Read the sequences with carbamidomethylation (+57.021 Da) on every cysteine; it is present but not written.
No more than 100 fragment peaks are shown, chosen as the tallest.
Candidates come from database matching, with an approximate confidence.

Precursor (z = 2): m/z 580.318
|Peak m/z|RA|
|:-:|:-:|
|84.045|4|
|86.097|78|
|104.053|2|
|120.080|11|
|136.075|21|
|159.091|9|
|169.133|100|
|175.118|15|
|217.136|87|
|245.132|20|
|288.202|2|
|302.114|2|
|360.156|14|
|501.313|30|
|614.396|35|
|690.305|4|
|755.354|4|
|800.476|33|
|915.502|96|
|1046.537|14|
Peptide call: LMDWINVIR
Reliability: 0.99
Modified residues: none; Formula: C53H86N14O13S; Share of listed intensity explained: 76%; Bond coverage: 7 of 8; Taxon: Pseudomonas putida; Residues the ladder does not order: N6-V7
Fragment ions: 175.12: y1; 288.20: y2; 501.31: y4; 614.40: y5; 800.48: y6; 915.50: y7; 1046.54: y8; 245.13: b2; 360.16: b3; 755.35: b6-H2O; 217.14: a2; 302.11: internal-DW; 86.10: immonium L/I; 104.05: immonium M; 159.09: immonium W

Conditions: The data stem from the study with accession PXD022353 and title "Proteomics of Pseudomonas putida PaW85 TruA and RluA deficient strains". The sample under study is from Pseudomonas putida KT2440. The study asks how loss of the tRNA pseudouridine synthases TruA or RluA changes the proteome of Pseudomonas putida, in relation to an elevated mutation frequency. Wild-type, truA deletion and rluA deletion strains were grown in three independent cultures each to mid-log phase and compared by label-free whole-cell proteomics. Sample conditions: strain: PaW85 (KT2440 isogenic); material: whole cells; genotype: rluA deletion; medium: M9 glucose + casamino acids; time: mid-log phase. Protease for the digest: trypsin. Spectrometer: LTQ Orbitrap XL.